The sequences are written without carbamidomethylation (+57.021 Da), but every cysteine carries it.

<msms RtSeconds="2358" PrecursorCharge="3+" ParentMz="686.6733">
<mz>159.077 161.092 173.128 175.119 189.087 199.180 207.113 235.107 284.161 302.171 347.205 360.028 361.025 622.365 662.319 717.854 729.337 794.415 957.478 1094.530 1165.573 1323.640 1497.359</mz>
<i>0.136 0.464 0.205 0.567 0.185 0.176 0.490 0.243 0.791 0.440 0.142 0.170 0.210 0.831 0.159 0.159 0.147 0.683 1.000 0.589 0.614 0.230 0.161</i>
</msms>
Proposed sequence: TSLAYAQSAAHYGDFKTAR
Estimated confidence: confident, 99%
Lower-ranked matches: none in contention
Chemical formula: C91H136N26O29
Mass error: +0.7 ppm
Intensity explained: 86%
Source protein: Tetratricopeptide repeat-containing protein (SAMN04488557_2848, A0A1I7NQG7)
Precursor neutral mass: 2056.998 Da
Labelled peaks: {"175.119": "y(1)", "347.205": "y(3)", "622.365": "y(5)", "794.415": "y(7)", "957.478": "y(8)", "1094.530": "y(9)", "1165.573": "y(10)", "1323.640": "y(12)", "662.319": "y(12)(2+)", "189.087": "b(2)", "302.171": "b(3)", "284.161": "b(3)-H2O", "161.092": "a(2)", "159.077": "SA internal", "207.113": "AY-CO internal", "235.107": "AY internal"}

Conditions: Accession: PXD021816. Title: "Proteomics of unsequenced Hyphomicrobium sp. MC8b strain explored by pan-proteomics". Species: Hyphomicrobium sp. MC8b. Experimental condition: strain: MC8b; material: cells; medium: mineral minimal medium; time: exponential phase; genome: PRJEB40967. Cleavage enzyme: trypsin. Mass spectrometer used: Q Exactive HF.